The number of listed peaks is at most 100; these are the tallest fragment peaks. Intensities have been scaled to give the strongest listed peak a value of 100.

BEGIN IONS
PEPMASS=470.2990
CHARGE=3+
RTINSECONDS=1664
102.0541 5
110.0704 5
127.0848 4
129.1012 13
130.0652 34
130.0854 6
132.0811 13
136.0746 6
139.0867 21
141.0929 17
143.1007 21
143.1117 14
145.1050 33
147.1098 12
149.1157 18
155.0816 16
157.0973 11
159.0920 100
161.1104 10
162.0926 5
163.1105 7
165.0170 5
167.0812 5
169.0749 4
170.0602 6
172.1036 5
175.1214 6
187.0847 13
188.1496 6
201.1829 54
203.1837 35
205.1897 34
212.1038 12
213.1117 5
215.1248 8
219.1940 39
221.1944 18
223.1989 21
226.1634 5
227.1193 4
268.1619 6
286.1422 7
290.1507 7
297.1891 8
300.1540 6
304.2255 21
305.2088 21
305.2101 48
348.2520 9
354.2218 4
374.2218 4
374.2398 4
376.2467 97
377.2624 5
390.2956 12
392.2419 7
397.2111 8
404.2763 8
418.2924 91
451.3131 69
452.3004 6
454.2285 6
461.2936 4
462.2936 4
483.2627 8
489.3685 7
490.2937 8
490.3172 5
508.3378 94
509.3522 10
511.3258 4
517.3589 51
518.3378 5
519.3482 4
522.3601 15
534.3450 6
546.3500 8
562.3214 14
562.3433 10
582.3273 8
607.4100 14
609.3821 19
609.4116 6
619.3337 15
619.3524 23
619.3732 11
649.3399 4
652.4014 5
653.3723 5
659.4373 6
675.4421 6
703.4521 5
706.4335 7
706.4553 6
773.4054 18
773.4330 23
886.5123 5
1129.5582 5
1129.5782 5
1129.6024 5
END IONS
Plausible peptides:
1. (itraq8)-LVWPSAK(itraq8), probability 0.99
PTMs: an iTRAQ 8-plex tag on the N-terminus and an iTRAQ 8-plex tag on K7; Mass error: +3.7 ppm; Explained intensity: 27%; Cleavages seen: 6 of 6; Source protein: MMS19 nucleotide excision repair protein (MMS19, A0ABI7Y4T0); Order not fixed by the main ion series: none
Ions assigned: {"y1": 451.3131, "y1^2": 226.1634, "y2": 522.3601, "y3": 609.3821, "y4": 706.4335, "b1": 418.2924, "b2": 517.3589, "a1": 390.2956, "a2": 489.3685, "a3": 675.4421, "immonium W": 159.0920, "whole tag": 305.2101}

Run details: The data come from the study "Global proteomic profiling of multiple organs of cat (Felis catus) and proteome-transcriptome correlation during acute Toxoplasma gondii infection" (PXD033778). Taxonomy: Felis catus. Experimental condition: time: 7 days post-infection. Peptides were generated by digestion with trypsin. Instrument | TripleTOF 5600.